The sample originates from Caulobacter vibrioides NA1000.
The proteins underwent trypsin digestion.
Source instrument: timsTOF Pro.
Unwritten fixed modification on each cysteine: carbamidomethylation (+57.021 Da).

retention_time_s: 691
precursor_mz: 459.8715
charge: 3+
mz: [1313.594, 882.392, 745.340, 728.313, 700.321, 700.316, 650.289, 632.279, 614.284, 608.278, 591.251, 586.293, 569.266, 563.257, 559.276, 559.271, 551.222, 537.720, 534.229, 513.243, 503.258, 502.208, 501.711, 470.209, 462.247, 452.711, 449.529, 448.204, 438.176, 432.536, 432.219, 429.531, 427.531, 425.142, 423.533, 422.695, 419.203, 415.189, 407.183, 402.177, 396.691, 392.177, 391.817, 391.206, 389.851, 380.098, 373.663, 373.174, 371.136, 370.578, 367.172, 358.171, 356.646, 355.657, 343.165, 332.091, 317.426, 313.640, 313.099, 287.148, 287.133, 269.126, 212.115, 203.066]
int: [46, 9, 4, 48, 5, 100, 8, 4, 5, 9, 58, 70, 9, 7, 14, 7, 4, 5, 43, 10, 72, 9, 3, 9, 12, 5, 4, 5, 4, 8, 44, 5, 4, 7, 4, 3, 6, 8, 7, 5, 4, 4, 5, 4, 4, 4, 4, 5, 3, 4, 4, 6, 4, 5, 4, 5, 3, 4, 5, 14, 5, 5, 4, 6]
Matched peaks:
y(4): 432.22
y(5): 503.26
y(6): 650.29
y(8) 2+: 422.70
b(3): 419.20
b(4): 534.23
b(5): 591.25
b(6): 728.31
b(7) 2+: 438.18
b(9) 2+: 502.21
b(10) 2+: 537.72
y(2)-NH3: 287.13
y(3)-NH3: 358.17
y(4)-NH3: 415.19
y(6)-CH4SO: 586.29
y(6)-H2O: 632.28
b(2)-NH3: 287.15
b(3)-NH3: 402.18
b(6)-H2O 2+: 355.66
a(3): 391.21
a(5): 563.26
a(6): 700.32
int. DDGH: 425.14
Best hit: FRDDGHM(+15.99)AGAER
Confidence: near certain, 99%
Share of listed intensity explained: 66%
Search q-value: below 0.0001
Taxon: Caulobacter vibrioides
Measured neutral mass: 1376.593 Da
Residues the ladder does not order: F1-D3, E11-R12